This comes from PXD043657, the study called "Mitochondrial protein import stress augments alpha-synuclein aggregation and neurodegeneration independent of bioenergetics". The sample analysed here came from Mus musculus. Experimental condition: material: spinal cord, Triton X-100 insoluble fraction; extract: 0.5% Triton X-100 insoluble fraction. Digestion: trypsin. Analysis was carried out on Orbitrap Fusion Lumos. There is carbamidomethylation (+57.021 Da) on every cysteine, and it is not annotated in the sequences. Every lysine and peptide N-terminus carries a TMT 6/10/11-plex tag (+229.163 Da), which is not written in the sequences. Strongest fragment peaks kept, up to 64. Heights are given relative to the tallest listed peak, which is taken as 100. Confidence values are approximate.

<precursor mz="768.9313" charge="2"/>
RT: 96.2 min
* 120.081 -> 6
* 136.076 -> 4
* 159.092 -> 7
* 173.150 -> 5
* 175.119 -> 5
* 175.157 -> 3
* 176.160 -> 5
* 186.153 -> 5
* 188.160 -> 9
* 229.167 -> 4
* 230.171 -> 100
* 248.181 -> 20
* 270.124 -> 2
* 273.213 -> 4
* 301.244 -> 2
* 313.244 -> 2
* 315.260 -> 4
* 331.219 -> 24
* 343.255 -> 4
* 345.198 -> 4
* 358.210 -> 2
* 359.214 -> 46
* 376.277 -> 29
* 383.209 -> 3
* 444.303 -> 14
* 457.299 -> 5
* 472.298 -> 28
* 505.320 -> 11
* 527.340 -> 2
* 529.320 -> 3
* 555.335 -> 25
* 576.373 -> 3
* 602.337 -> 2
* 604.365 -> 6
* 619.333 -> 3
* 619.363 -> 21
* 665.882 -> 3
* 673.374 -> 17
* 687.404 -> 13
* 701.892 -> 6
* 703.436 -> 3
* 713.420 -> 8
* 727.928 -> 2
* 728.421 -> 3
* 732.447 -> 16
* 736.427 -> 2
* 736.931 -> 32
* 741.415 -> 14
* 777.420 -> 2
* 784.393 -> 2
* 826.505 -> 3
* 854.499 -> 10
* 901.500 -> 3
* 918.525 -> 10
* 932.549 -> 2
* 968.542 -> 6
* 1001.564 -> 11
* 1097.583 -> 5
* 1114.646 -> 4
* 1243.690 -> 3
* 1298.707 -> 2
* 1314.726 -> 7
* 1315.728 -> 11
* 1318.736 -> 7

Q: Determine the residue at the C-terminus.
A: Residue: lysine (K).

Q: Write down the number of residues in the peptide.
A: It contains 8 residues.

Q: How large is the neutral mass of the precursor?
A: 1535.848 Da, the result of (m/z minus 1.00728) times 2.

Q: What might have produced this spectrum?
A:
1. ELM[Oxidation]WLNEK, 99%

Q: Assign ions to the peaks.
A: {"immonium W": 159.092, "intact tag": 230.171, "a1": 331.219, "y4-NH3++": 358.210, "b1": 359.214, "y1": 376.277, "a2": 444.303, "b2": 472.298, "y2": 505.320, "b3-CH4SO": 555.335, "y3-NH3": 602.337, "b3": 619.333, "y3": 619.363, "y4": 732.447, "precursor-CH4SO++": 736.931, "b4-CH4SO": 741.415, "b5-CH4SO": 854.499, "y5-NH3": 901.500, "y5": 918.525, "b6-CH4SO": 968.542, "y6-CH4SO": 1001.564, "b7-CH4SO": 1097.583, "y7-CH4SO": 1114.646}

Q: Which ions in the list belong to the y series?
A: y1, y2, y3, y4 and y5.

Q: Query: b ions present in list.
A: b1, b2 and b3.

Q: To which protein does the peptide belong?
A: Plectin (Plec, Q9QXS1), residues 773 to 780.

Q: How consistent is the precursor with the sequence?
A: Error +3.7 ppm vs. calculated m/z 768.9284.